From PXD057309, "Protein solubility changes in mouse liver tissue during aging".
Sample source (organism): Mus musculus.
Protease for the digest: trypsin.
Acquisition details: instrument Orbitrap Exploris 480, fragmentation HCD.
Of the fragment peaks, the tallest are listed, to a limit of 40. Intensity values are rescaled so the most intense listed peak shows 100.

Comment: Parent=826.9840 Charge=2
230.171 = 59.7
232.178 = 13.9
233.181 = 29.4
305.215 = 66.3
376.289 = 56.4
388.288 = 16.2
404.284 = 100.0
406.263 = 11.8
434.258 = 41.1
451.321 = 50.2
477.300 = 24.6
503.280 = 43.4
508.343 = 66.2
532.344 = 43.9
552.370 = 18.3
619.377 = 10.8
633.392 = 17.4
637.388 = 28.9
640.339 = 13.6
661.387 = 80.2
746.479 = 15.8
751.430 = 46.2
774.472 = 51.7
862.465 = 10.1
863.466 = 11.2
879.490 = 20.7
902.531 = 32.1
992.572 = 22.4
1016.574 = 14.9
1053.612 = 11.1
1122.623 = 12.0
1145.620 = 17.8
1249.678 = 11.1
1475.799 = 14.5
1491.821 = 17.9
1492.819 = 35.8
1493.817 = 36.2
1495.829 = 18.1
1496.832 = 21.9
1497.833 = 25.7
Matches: {"[TMTpro]-VQELQNEGK[TMTpro]": "very strong"}
Formula: C59[13C]14H123N15[15N]4O23; Mass error: +8.7 ppm; Explained intensity: 62%; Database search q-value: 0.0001; Source protein: Copper-transporting ATPase 2 (Atp7b, Q64446); Order taken from the database: none
Matched peaks:
  451.321 y1
  508.343 y2
  637.388 y3
  751.430 y4
  879.490 y5
  992.572 y6
  1249.678 y8
  404.284 b1
  532.344 b2
  661.387 b3
  774.472 b4
  902.531 b5
  1016.574 b6
  1145.620 b7
  619.377 y3-H2O
  862.465 y5-NH3
  376.289 a1
  633.392 a3
  746.479 a4
  305.215 cleaved tag
  863.466 y5-NH3 M+1